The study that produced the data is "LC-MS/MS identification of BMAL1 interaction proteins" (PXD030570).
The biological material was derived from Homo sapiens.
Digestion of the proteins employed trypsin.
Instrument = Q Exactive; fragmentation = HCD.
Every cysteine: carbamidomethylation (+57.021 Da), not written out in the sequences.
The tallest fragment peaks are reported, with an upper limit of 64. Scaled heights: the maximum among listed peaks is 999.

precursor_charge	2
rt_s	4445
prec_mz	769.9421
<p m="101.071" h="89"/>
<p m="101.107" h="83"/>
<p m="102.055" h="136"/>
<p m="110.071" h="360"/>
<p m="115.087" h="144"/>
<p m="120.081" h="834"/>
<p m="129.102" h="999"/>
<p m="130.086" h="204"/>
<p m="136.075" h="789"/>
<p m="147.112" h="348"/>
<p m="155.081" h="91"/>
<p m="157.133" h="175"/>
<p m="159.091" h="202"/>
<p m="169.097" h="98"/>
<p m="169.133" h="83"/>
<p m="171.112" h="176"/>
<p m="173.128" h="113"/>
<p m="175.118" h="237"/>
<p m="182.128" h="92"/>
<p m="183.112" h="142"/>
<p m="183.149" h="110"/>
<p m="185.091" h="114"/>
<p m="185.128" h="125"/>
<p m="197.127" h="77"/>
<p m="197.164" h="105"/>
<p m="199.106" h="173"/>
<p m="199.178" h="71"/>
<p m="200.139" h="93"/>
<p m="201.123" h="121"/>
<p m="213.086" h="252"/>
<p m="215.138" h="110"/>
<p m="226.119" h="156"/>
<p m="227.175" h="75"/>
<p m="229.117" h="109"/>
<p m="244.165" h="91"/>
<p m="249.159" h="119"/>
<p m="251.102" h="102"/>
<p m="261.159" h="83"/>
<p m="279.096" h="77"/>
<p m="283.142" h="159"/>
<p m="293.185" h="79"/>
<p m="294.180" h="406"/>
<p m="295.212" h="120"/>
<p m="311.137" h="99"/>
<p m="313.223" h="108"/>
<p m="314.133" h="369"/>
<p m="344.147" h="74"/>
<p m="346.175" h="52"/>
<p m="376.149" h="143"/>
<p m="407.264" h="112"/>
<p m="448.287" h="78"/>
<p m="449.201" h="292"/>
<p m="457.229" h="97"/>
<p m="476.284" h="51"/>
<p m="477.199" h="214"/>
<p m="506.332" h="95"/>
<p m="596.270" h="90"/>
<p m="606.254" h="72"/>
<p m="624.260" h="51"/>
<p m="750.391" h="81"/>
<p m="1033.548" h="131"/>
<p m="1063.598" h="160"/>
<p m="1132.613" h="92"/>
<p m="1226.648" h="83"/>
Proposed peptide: KALYSILDEVIFK [very strong]
Mods: none | Calculated monoisotopic mass: 1537.8756 Da | Precursor error: -3.9 ppm | Explained intensity: 48% | Bond coverage: 7 of 12 | Source protein: IQ calmodulin-binding motif-containing protein 1 (IQCB1, Q15051) | Neutral mass: 1537.870 Da | Residues the ladder does not order: K1-A2, S5-E9
Fragment annotation:
* 129.102 = y1-18
* 120.081 = Imm-F
* 136.075 = Imm-Y
* 294.180 = y2
* 147.112 = y1
* 130.086 = y1-17
* 1063.598 = y9
* 183.112 = b2-17
* 102.055 = Imm-E
* 1033.548 = b9
* 295.212 = b3-18
* 407.264 = y3
* 313.223 = b3
* 457.229 = int. LDEV
* 506.332 = y4
* 200.139 = b2
* 1132.613 = b10
* 182.128 = b2-18
* 101.107 = a1
* 448.287 = a4
* 344.147 = int. DEV
* 476.284 = b4